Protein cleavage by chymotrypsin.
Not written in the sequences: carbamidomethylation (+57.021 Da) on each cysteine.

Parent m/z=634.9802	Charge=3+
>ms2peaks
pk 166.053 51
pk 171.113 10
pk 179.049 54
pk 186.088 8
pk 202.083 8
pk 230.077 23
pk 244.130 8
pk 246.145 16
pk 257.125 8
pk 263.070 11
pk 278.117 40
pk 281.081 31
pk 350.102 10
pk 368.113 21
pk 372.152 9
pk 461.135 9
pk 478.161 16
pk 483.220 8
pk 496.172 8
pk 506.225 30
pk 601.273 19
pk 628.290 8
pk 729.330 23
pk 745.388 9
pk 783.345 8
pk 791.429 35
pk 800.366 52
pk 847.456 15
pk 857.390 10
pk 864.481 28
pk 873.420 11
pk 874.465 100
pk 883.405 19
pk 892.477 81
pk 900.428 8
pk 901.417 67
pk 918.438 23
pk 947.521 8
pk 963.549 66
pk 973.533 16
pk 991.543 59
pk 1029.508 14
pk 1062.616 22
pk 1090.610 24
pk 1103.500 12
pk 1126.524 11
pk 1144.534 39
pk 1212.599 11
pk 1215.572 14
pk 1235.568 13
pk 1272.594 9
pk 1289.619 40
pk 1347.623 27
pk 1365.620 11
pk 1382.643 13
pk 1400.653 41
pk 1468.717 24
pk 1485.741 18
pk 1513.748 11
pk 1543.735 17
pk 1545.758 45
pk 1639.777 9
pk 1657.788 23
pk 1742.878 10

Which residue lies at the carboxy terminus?
Residue: asparagine (N).

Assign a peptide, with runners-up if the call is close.
NDSQRQATKDAGQISGLN (almost certain, 99%)

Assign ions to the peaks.
b8 at 901.417 | b7 at 800.366 | b13 at 1400.653 | b10 at 1144.534 | b6 at 729.330 | b16 at 1657.788 | b2 at 230.077 | b8-H2O at 883.405 | b5 at 601.273 | a14 at 1485.741 | y2 at 246.145 | b11 at 1215.572 | b9 at 1029.508 | b13-H2O at 1382.643 | b10-H2O at 1126.524 | a8 at 873.420 | b14 at 1513.748 | b12 at 1272.594 | internal-DAGQ at 372.152 | b16-H2O at 1639.777 | b7-NH3 at 783.345 | a2 at 202.083 | b12-NH3^2 at 628.290 | internal-AGQ at 257.125

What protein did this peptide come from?
Heat shock protein hsp-6 (hsp-6, P11141), residues 176 to 193.